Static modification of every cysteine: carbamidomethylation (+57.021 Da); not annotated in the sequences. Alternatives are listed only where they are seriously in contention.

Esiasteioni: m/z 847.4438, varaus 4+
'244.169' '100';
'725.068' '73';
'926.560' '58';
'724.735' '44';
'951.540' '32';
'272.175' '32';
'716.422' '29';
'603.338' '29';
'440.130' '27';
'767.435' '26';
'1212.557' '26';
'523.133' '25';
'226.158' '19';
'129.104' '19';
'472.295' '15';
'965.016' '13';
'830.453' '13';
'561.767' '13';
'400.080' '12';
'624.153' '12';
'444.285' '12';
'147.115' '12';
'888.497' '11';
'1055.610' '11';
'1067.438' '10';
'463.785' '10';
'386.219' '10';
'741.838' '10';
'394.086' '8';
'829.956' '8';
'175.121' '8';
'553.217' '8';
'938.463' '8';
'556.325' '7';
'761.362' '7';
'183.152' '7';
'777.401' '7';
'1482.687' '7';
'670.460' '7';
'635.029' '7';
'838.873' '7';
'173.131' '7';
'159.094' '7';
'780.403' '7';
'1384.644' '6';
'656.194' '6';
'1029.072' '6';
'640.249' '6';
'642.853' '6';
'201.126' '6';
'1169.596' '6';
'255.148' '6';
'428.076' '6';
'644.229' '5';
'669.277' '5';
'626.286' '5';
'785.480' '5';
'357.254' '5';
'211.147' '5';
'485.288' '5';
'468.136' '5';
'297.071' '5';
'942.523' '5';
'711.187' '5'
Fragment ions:
- y1, 175.12
- y2, 272.18
- y4, 472.30
- y5, 603.34
- y6, 716.42
- y8, 926.56
- y8++, 463.79
- y9, 1055.61
- b17+++, 724.74
- y2-NH3, 255.15
- internal PIIMT, 556.33
- b17+++ isotope, 725.07
Interpretation: DVNKCEIARFFKLHERKCEPIIMTVPR
How sure: good, 90%
Could also be: nothing close
Mass error: -3.3 ppm
Source protein: Coronin-1C (CORO1C, Q9ULV4)
Location: 326-352
Species: Homo sapiens
Measured neutral mass: 3385.746 Da
Order not shown by the fragments: D1-K17, P20-I21, T24-V25

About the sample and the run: organism=Homo sapiens. The fragmentation method was HCD.